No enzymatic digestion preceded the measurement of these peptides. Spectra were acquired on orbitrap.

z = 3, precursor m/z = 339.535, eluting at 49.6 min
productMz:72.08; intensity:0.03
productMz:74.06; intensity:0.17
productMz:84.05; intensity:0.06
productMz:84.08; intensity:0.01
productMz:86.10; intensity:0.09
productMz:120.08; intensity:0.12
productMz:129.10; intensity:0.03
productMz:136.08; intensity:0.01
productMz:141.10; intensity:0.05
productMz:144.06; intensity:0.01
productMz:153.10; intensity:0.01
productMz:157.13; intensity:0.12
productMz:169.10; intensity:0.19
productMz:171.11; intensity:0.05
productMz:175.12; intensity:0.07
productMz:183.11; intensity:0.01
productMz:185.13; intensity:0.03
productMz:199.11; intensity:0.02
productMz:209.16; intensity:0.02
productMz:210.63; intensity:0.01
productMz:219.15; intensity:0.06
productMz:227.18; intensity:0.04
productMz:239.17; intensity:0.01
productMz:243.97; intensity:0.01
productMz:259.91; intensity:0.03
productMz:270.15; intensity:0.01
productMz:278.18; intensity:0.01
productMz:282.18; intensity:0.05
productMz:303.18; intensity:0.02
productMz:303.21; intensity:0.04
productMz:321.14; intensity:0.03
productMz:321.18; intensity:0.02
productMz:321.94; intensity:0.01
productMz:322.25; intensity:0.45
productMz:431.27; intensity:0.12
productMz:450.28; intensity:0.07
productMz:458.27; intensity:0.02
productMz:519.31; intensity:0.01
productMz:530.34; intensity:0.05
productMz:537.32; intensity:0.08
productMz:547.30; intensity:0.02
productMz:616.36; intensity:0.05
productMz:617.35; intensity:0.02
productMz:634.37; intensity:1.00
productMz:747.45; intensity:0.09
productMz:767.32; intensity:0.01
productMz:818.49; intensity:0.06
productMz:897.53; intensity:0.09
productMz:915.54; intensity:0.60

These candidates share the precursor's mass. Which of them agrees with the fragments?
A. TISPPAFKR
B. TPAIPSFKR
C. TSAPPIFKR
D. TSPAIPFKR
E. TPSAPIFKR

B (TPAIPSFKR). Ion matches (b and y): 5 for A, 11 for B, 6 for C, 5 for D and 8 for E.

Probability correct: 99%
Fragment assignments:
74.06: a1+
84.08: imm(K-NH3)
86.10: imm(L/I)
120.08: imm(F)
141.10: int(PA-CO)
157.13: int(AI-CO)
169.10: int(PA)
171.11: a2+
175.12: y1+
185.13: int(AI)
199.11: b2+
270.15: b3+
282.18: int(PAI)
303.21: y2+
450.28: y3+
458.27: y8++
519.31: y4-H2O+
537.32: y4+
616.36: y5-H2O+
617.35: y5-NH3+
634.37: y5+
747.45: y6+
818.49: y7+
897.53: y8-H2O+
915.54: y8+